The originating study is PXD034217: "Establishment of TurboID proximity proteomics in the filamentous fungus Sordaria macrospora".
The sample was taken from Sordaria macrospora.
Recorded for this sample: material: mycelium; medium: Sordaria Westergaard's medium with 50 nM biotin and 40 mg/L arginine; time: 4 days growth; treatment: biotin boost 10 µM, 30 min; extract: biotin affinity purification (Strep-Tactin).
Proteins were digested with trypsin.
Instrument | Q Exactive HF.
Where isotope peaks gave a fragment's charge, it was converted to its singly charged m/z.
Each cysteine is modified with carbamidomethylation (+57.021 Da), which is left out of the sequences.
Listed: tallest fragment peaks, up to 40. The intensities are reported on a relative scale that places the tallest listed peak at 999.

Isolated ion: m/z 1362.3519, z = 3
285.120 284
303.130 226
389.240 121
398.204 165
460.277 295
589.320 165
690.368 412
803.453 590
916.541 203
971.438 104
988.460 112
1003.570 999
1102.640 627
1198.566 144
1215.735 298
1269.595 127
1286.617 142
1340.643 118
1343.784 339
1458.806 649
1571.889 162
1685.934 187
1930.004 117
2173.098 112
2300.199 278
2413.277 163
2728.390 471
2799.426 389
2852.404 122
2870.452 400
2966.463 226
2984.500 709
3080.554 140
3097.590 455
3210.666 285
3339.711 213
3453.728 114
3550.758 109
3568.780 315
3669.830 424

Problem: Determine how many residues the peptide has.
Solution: The peptide is 37 residues long.

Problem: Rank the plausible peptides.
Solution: SQSLTNDELLNAAGEELKNQDENIDQLVSILTEALEK
How sure: very strong, 99%
Not ruled out: n/a

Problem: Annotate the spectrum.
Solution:
- 389.240: y3+
- 460.277: y4+
- 589.320: y5+
- 690.368: y6+
- 803.453: y7+
- 916.541: y8+
- 1003.570: y9+
- 1102.640: y10+
- 1343.784: y12+
- 1458.806: y13+
- 1571.889: y14+
- 1685.934: y15+
- 1930.004: y17+
- 2300.199: y20+
- 2413.277: y21+
- 2728.390: y24+
- 2799.426: y25+
- 2870.452: y26+
- 2984.500: y27+
- 3097.590: y28+
- 3210.666: y29+
- 3339.711: y30+
- 3568.780: y32+
- 3669.830: y33+
- 303.130: b3+
- 988.460: b9+
- 1286.617: b12+
- 3080.554: y28-NH3+
- 3550.758: y32-H2O+
- 285.120: b3-H2O+
- 398.204: b4-H2O+
- 971.438: b9-NH3+
- 1198.566: b11-NH3+
- 1269.595: b12-NH3+
- 1340.643: b13-NH3+